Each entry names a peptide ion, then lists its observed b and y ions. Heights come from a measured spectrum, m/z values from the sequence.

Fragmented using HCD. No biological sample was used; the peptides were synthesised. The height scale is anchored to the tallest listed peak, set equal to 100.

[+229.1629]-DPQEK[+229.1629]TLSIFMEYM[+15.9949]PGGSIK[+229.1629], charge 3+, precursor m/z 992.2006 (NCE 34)
345.197 85 b_1
376.276 84 y_1
394.247 12 y_6^2
489.360 23 y_2
528.808 9 b_5^2
570.308 4 b_3
576.392 9 y_3
579.332 13 b_6^2
633.413 13 y_4
635.874 17 b_7^2
679.390 55 b_8^2
690.435 18 y_5
699.351 4 b_4
735.932 28 b_9^2
787.488 100 y_6
809.466 38 b_10^2
874.987 19 b_11^2
934.523 5 y_7
939.508 33 b_12^2
1021.039 18 b_13^2
1094.557 4 b_14^2

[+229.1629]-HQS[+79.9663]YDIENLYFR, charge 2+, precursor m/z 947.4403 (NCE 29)
175.119 46 y_1
322.187 14 y_2
367.229 81 b_1
485.251 18 y_3
495.288 55 b_2
591.755 6 b_7^2
598.335 13 y_4
648.777 26 b_8^2
705.319 13 b_9^2
712.378 46 y_5
841.420 18 y_6
940.376 20 b_5
954.504 100 y_7
1069.531 19 y_8
1182.503 10 b_7
1232.595 43 y_9

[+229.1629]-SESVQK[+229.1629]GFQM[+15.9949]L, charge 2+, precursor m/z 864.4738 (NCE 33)
279.137 7 y_2
317.202 13 b_1
407.196 3 y_3
446.245 26 b_2
533.277 14 b_3
559.335 35 b_6^2
587.845 17 b_7^2
632.345 16 b_4
661.379 39 b_8^2
725.409 100 b_9^2
760.404 17 b_5
798.926 30 b_10^2
968.544 5 y_6
1096.602 5 y_7
1117.662 5 b_6
1174.683 3 b_7
1195.671 2 y_8
1282.703 4 y_9
1321.752 4 b_8
1411.745 1 y_10
1449.810 2 b_9

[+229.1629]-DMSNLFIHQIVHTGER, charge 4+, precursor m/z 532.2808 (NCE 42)
175.119 26 y_1
300.148 6 y_5^2
345.197 26 b_1
359.525 7 y_9^3
361.183 16 y_3
462.231 44 y_4
476.238 29 b_2
538.783 18 y_9^2
563.270 40 b_3
594.308 6 b_8^2
595.325 7 y_10^2
599.290 33 y_5
658.337 14 b_9^2
677.313 100 b_4
698.358 26 y_6
790.397 30 b_5
811.442 35 y_7
937.465 12 b_6
939.501 35 y_8
1050.549 8 b_7
1076.560 6 y_9

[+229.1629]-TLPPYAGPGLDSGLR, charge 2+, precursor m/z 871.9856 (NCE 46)
175.119 41 y_1
288.203 4 y_2
331.218 100 b_1
345.224 3 y_3
432.257 60 y_4
444.302 28 b_2
541.355 2 b_3
547.283 4 y_5
660.367 2 y_6
717.389 2 y_7
801.471 2 b_5
814.442 5 y_8
871.463 7 y_9
929.529 1 b_7
942.500 6 y_10
1105.564 3 y_11
1202.616 4 y_12
1299.669 3 y_13